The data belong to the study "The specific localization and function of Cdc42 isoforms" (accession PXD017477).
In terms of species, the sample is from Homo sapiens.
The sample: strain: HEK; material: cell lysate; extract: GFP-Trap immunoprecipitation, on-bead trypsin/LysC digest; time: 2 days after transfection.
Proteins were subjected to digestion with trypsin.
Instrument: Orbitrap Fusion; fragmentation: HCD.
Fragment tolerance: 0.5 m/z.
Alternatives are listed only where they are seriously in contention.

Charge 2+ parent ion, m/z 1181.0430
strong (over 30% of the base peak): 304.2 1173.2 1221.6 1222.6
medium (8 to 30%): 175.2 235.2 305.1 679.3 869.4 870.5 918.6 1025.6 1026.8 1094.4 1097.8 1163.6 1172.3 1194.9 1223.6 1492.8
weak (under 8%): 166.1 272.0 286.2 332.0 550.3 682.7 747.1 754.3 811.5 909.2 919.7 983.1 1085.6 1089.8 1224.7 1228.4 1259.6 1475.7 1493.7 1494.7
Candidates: {"PHYGSVLDNERLTAEEMDER": "90%"}
Formula: C98H153N29O37S; Monoisotopic mass: 2360.0703 Da; Error: +0.5 ppm; Bonds covered: 6 of 19; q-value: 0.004; From protein: Ras GTPase-activating-like protein IQGAP1 (IQGAP1, P46940)
Identified fragments:
mz,ion
175.2,y1
235.2,b2
286.2,y2-18
304.2,y2
550.3,y4
679.3,y5
747.1,y12^2
869.4,b8
870.5,b8+i
1094.4,b19^2 or b10-18
1172.3,precursor-18^2
1475.7,y12-17
1492.8,y12
1493.7,y12+i